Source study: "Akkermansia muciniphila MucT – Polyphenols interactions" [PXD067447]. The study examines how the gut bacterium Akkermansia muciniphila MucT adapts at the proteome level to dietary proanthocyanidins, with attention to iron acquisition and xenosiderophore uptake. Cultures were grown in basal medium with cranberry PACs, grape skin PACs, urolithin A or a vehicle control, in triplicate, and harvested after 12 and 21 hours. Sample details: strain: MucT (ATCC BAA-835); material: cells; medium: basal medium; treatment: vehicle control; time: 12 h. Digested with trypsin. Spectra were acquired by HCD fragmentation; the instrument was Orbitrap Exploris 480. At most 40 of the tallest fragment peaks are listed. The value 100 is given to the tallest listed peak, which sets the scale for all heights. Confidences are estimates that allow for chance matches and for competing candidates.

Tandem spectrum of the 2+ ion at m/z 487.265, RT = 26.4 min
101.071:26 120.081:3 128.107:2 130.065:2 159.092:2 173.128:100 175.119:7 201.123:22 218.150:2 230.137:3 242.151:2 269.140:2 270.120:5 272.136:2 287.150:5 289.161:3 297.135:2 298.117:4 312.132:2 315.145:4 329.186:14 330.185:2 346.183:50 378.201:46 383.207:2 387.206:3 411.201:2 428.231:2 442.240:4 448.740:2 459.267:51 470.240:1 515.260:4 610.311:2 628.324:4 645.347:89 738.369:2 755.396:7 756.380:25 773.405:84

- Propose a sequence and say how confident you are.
  * SIQWLGNR - 0.99

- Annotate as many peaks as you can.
  101.07 [Imm-Q] | 159.09 [Imm-W] | 173.13 [a_2] | 175.12 [y_1] | 201.12 [b_2] | 230.14 [y_4++] | 242.15 [int(IQ)] | 272.14 [y_2-NH3] | 287.15 [int(QW-CO)] | 289.16 [y_2] | 315.15 [int(QW)] | 346.18 [y_3] | 387.21 [y_6++] | 428.23 [int(IQW)] | 442.24 [y_4-NH3] | 459.27 [y_4] | 515.26 [b_4] | 628.32 [y_5-NH3] | 645.35 [y_5] | 756.38 [y_6-NH3] | 773.41 [y_6]

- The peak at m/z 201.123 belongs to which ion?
  The ion b_2 gives the peak at m/z 201.123; it corresponds to the first 2 residues (SI), charge 1+.

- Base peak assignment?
  It is a_2 at m/z 173.128: the first 2 residues (SI), charge 1+, minus CO.